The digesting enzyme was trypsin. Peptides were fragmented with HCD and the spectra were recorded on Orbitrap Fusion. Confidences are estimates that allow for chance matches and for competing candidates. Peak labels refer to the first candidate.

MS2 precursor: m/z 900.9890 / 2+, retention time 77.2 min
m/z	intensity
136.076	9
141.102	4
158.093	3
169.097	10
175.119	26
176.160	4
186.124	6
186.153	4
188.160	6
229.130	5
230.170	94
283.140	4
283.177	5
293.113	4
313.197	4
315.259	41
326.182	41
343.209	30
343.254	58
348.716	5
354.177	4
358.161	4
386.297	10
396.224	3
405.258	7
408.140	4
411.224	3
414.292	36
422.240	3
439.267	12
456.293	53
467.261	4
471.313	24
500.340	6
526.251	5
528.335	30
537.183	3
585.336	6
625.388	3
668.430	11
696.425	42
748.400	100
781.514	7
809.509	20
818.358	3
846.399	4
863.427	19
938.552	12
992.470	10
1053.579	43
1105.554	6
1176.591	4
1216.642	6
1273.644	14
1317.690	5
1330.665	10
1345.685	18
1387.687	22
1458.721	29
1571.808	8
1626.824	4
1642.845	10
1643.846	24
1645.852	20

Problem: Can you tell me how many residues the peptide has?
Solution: Length: 15 residues.

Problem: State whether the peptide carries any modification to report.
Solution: Yes. Mods: a TMT 6/10/11-plex tag on the N-terminus.

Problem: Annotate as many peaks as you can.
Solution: y1 +R at 175.12, y3 +PA at 343.21, y4 +L at 456.29, y5 +E at 585.34, y6 +Y at 748.40, y7 +D at 863.43, y8 +E at 992.47, y9 +I at 1105.55, y10 +A at 1176.59, y11 +P at 1273.64, y12 +G at 1330.67, y13 +G at 1387.69, y14 +A at 1458.72, b1 +[TMT6plex]-L at 343.25, b2 +A at 414.29, b3 +G at 471.31, b4 +G at 528.34, b5 +P at 625.39, b6 +A at 696.43, b7 +I at 809.51, b8 +E at 938.55, b9 +D at 1053.58, b10 +Y at 1216.64, b11 +E at 1345.69, y1-17 at 158.09, y2-17 at 229.13, y3-17 at 326.18, y4-17 at 439.27, y7-17 at 846.40, a1 at 315.26, a2 at 386.30, a4 at 500.34, a6 at 668.43, a7 at 781.51, a11 at 1317.69, internal PA-28 at 141.10, internal PA at 169.10, internal AGGP at 283.14, internal YE at 293.11, internal IED at 358.16, internal EDY at 408.14, internal PAIE at 411.22, internal PAIED at 526.25, internal EDYE at 537.18, Y immonium at 136.08, tag ion at 230.17

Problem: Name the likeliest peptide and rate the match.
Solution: [TMT6plex]-LAGGPAIEDYELPAR
Certainty: 99%

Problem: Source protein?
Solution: FI15226p1 (CG8446-RE, G2J5Y4), residues 45 to 59; it is shared, with other genes numbering 1.